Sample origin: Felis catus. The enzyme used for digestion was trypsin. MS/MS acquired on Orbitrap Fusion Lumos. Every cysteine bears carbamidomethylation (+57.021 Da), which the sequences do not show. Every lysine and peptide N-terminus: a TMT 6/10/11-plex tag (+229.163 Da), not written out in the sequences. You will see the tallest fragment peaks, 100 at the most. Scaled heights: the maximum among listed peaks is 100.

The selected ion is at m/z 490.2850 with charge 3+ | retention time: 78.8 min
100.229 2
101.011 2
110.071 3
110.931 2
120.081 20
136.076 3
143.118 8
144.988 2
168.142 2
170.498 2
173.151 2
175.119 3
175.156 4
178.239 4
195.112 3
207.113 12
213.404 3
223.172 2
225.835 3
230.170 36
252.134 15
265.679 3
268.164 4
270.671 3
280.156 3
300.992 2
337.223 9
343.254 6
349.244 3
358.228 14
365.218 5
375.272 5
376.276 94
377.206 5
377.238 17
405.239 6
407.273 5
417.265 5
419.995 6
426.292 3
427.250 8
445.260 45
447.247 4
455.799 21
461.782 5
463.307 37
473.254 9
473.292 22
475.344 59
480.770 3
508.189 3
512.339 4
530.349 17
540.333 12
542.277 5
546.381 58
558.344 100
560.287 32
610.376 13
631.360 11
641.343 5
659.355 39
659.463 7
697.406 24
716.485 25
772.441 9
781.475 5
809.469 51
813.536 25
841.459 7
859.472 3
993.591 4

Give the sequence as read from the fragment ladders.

A precursor at m/z 490.2850 with charge 3+ means a neutral mass of 1467.833 Da.

From a start of water plus a proton (19.018), the y ions read from the C-terminal end:
y1 376.276: +357.258 = K(+229.16)
y2 463.307: +87.031 = S
y3 610.376: +147.069 = F
y4 697.406: +87.030 = S
The gap from the last y ion to the whole peptide (MH+) is 771.43, which corresponds to residues not identified by this step

b ladder (N-terminus first), start = proton (1.007):
b1 358.228: +357.221 = Q with the terminal +229.16
b2 473.254: +115.026 = D
b3 560.287: +87.033 = S
b4 659.355: +99.068 = V
b5 772.441: +113.086 = L/I
b6 859.472: +87.031 = S
Going from the last b ion to the whole peptide (MH+ minus water): 591.36 = residues not identified by this step

The peptide matched here is QDSVISFSK; its mass is calculated as 1467.834 Da. The ladders do not distinguish L from I.

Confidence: 0.99
Peak labels: 376.276 [y1], 463.307 [y2], 610.376 [y3], 697.406 [y4], 358.228 [b1], 473.254 [b2], 560.287 [b3], 659.355 [b4], 772.441 [b5], 859.472 [b6], 542.277 [b3-H2O], 641.343 [b4-H2O], 841.459 [b6-H2O], 445.260 [a2], 631.360 [a4], 120.081 [immonium F], 230.170 [whole tag]